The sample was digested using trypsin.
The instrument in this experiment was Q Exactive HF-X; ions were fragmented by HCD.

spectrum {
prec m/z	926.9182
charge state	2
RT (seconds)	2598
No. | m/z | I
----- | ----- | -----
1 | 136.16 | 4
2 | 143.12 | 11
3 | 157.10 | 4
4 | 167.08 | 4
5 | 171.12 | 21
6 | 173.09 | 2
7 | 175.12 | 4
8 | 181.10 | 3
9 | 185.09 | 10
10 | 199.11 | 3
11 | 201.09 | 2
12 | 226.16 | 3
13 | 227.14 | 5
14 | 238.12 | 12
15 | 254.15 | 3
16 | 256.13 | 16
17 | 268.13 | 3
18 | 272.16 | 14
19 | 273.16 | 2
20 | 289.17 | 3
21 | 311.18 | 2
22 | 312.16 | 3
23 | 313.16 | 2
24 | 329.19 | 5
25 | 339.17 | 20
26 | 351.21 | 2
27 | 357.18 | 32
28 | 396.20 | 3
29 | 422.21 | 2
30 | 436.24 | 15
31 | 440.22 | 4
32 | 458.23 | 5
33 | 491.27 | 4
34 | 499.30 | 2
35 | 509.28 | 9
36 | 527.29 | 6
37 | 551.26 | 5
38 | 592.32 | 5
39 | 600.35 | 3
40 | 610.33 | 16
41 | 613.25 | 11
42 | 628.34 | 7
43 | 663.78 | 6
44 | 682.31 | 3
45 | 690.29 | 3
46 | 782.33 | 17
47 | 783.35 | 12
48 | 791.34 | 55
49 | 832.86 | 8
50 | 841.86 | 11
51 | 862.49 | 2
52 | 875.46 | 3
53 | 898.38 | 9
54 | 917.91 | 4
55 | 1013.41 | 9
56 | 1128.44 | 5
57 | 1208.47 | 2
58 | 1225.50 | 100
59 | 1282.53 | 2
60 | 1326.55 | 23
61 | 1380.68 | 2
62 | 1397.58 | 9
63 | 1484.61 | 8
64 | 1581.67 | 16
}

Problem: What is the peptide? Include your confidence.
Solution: GLTPSATPDDDTMDFNR 99%

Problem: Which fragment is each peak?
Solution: 143.12: a2, 157.10: internal-PS-CO, 167.08: internal-PS-H2O, 171.12: b2, 173.09: internal-AT, 175.12: y1, 181.10: internal-TP-H2O, 185.09: internal-PS, 199.11: internal-TP, 238.12: internal-PSA-H2O, 254.15: b3-H2O, 256.13: internal-PSA, 272.16: b3, 289.17: y2, 351.21: b4-H2O, 357.18: internal-TPSA, 436.24: y3, 499.30: a6, 509.28: b6-H2O, 527.29: b6, 551.26: y4, 610.33: b7-H2O, 613.25: y10^2+, 628.34: b7, 663.78: y11^2+, 682.31: y5, 690.29: y12-H2O^2+, 782.33: y14-H2O^2+, 783.35: y6, 791.34: y14^2+, 832.86: y15-H2O^2+, 841.86: y15^2+, 898.38: y7, 917.91: precursor-H2O^2+, 1013.41: y8, 1128.44: y9, 1208.47: y10-NH3, 1225.50: y10, 1326.55: y11, 1397.58: y12, 1484.61: y13, 1581.67: y14

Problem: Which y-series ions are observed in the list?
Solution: y1, y2, y3, y4, y5, y6, y7, y8, y9, y10, y11, y12, y13, y14 and y15.

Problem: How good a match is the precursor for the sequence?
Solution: m/z (calc) = 926.9045; error = +14.7 ppm.

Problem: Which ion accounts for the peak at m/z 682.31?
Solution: For m/z 682.31, the assignment is y5: the last 5 residues (MDFNR), charge 1+.